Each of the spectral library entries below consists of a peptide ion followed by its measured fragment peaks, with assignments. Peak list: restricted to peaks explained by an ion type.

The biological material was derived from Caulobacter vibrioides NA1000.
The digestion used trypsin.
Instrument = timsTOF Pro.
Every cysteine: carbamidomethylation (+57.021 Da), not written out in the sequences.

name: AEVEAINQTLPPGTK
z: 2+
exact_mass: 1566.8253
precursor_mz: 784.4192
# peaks
300.153/11% (b3)
499.287/100% (y5)
613.325/11% (b6)
713.415/7% (y7)
956.461/5% (b9)
1052.543/8% (b10-NH3)
1068.587/6% (y10)
1069.560/4% (b10)
1139.646/7% (y11)
1268.671/3% (y12)
Chance of being right: 0.99